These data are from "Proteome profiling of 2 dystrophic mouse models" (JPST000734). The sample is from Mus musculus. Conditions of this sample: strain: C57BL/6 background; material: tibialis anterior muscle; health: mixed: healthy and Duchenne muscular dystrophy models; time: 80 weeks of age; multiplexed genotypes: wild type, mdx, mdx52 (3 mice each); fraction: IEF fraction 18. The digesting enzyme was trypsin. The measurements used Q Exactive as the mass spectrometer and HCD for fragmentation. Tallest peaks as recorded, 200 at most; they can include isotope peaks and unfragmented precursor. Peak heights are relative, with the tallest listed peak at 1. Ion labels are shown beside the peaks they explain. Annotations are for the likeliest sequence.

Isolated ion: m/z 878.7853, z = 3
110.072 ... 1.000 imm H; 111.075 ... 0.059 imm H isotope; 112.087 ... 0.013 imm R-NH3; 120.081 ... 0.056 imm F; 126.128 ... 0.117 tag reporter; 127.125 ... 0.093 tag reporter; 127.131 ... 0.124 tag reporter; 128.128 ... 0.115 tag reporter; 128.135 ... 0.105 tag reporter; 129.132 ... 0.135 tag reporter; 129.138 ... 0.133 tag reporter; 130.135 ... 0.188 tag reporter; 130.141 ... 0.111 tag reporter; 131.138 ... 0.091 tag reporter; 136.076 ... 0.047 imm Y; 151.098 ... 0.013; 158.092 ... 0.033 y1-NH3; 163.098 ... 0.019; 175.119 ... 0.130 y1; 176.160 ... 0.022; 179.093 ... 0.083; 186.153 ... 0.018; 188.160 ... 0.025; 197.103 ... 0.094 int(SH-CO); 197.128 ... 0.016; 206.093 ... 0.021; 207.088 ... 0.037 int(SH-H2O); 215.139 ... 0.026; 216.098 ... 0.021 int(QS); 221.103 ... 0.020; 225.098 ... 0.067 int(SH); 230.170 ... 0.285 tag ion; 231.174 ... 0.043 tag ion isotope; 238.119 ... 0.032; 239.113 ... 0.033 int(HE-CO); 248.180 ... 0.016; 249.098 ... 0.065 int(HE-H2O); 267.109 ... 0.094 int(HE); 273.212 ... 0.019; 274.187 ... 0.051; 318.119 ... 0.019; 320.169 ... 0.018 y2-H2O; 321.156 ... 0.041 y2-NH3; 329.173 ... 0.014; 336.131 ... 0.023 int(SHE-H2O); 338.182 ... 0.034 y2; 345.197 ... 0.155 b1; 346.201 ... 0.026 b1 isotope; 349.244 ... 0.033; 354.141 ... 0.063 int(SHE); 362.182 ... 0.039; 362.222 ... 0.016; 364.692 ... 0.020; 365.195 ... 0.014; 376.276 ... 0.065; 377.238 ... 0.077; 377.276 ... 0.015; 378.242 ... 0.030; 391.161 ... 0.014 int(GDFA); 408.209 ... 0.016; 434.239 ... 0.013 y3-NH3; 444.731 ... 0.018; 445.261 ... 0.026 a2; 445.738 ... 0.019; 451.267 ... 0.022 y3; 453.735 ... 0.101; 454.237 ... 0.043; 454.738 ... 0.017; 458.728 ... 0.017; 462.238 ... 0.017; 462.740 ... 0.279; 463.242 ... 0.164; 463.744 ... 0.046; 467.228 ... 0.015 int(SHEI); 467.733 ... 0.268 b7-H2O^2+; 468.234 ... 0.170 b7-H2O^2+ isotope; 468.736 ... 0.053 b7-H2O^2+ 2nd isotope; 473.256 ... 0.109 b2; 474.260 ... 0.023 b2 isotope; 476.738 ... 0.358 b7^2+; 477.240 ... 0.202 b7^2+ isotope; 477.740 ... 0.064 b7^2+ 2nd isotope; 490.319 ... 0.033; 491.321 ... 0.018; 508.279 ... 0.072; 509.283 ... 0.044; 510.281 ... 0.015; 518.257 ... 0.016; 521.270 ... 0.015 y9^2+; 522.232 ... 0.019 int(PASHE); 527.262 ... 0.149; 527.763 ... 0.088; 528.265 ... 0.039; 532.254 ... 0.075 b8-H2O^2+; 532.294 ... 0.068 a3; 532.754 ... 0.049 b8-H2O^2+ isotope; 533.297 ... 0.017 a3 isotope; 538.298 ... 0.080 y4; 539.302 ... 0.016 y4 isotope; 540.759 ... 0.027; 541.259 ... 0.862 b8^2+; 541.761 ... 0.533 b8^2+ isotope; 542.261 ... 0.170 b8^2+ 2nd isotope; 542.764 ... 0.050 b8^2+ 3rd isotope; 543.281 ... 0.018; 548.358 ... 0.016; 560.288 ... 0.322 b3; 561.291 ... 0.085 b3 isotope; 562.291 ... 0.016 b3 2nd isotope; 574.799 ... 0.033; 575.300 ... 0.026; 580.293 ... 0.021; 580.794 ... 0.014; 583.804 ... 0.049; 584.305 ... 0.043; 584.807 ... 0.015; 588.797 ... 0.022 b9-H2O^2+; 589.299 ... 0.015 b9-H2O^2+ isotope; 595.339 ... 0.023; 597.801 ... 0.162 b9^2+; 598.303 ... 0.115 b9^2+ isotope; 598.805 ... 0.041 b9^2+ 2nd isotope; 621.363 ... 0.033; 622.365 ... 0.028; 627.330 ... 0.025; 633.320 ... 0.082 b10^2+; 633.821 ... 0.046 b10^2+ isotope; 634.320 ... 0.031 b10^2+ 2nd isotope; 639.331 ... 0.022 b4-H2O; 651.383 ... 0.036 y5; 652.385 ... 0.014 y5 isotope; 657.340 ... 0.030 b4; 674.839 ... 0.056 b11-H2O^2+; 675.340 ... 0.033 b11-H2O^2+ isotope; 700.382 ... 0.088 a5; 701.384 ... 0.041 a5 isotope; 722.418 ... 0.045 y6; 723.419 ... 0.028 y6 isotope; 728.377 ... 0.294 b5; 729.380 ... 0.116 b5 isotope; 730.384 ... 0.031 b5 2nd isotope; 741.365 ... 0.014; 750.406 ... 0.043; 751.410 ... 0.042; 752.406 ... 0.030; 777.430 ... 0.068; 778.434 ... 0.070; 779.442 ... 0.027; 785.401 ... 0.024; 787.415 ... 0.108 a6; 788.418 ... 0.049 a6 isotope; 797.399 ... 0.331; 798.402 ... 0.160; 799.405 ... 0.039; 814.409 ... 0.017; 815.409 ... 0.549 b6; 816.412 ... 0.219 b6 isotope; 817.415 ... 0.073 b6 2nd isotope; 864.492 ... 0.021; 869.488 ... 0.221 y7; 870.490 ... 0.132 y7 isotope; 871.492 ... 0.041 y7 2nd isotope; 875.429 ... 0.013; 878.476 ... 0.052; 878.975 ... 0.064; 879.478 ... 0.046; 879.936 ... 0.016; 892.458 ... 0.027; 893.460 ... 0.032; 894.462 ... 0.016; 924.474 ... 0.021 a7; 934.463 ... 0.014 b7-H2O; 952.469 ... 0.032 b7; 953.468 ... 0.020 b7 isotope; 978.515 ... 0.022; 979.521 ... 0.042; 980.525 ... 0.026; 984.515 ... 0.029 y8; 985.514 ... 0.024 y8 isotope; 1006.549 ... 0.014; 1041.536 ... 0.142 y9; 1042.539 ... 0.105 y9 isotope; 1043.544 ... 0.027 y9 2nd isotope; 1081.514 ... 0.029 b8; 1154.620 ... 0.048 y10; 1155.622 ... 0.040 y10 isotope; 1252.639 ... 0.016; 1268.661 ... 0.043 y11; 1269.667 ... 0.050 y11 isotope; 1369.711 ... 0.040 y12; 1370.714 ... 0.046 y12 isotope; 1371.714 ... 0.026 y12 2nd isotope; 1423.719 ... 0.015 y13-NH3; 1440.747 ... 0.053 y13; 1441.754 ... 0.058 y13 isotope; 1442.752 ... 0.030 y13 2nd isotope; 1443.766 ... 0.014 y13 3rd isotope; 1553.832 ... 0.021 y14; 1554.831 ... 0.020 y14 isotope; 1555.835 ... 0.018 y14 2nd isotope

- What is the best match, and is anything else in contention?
  (+229.16)-DQSPASHEIATNLGDFAISLYR
Confidence: 99%
Likely interfering peptide: (+229.16)-FMIELDGTENK(+229.16)/2 at m/z 877.98, with y1 at 376.276, y2 at 490.319, b2 at 508.279, b3 at 621.363, b4 at 750.406, y5 at 777.430, y6 at 892.458, b6 at 978.515